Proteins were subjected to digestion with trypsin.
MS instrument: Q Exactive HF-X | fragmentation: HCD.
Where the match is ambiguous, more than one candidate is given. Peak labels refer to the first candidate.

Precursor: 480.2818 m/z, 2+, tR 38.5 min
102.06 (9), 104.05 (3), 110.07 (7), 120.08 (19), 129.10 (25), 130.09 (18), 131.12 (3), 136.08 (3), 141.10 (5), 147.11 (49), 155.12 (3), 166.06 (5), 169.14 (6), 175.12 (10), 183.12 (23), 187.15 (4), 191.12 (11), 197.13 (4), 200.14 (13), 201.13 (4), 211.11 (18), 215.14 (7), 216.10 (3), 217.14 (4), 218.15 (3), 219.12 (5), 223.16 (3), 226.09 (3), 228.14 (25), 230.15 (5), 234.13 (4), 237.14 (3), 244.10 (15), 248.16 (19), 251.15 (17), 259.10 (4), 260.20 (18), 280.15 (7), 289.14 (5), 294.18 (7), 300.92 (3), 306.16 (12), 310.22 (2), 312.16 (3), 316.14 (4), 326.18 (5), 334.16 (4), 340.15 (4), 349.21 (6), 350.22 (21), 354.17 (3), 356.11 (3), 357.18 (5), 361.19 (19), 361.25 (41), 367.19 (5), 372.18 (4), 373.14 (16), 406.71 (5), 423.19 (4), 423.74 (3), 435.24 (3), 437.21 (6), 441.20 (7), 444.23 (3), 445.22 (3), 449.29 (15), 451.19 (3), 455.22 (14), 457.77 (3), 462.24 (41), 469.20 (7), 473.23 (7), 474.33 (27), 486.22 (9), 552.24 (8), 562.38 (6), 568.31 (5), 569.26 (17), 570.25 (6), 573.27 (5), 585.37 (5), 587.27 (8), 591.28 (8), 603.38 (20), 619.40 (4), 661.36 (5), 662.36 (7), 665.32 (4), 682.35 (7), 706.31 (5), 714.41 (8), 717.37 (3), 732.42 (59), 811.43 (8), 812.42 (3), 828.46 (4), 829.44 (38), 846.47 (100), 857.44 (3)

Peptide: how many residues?
Residues: 8.

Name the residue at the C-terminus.
That is lysine (K).

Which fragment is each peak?
147.11 = y1 +K | 260.20 = y2 +I | 361.25 = y3 +T | 474.33 = y4 +I | 603.38 = y5 +E | 732.42 = y6 +E | 846.47 = y7 +N | 423.74 = y7++ | 228.14 = b2 +IN | 357.18 = b3 +E | 486.22 = b4 +E | 129.10 = y1-H2O | 130.09 = y1-NH3 | 585.37 = y5-H2O | 714.41 = y6-H2O | 828.46 = y7-H2O | 829.44 = y7-NH3 | 211.11 = b2-NH3 | 340.15 = b3-NH3 | 469.20 = b4-NH3 | 682.35 = b6-H2O | 200.14 = a2 | 187.15 = int IT-CO | 197.13 = int IT-H2O | 215.14 = int IT | 216.10 = int NE-CO | 226.09 = int NE-H2O | 244.10 = int NE | 259.10 = int EE | 354.17 = int EEI-H2O | 372.18 = int EEI | 373.14 = int NEE | 473.23 = int EEIT | 102.06 = imm. E

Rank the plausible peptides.
INEEITIK
Match confidence: 99%
Also possible: none close
Probable co-eluting peptide: IHVVLGNDETGER (3+, m/z 480.25): 175.12 = y1 | 251.15 = b2 | 350.22 = b3 | 361.19 = y3 | 449.29 = b4 | 462.24 = y4 | 562.38 = b5 | 591.28 = y5 | 619.40 = b6 | 706.31 = y6